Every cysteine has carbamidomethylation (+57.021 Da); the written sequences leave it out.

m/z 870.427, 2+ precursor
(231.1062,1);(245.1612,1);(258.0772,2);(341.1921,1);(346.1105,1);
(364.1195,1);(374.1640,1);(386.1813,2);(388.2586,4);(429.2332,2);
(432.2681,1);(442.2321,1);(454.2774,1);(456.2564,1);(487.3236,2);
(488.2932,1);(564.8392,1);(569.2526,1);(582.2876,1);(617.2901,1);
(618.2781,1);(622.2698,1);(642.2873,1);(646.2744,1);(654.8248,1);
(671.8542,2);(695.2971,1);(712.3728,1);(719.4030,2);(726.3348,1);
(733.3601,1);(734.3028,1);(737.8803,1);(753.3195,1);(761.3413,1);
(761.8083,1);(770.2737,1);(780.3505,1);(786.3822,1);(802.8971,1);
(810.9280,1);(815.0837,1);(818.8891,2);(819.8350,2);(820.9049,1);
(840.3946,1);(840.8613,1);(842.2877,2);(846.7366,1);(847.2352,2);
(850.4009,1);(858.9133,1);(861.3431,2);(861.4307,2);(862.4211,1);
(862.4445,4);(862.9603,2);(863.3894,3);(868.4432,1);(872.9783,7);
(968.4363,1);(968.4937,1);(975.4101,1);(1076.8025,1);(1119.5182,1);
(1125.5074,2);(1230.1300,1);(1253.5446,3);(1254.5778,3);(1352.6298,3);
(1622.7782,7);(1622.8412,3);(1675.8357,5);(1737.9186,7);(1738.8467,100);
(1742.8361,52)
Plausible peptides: unassigned
Observed mass: 1738.839 Da

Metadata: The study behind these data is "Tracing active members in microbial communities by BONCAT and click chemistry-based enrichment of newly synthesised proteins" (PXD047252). Organisms in this study: Saccharomyces cerevisiae and Escherichia coli str. K-12 substr. W3110. The sample: extract: newly synthesised protein eluate (amino acid-blocked streptavidin beads). Proteins were cut into peptides with trypsin. Acquisition instrument: Bruker Daltonics timsTOF series.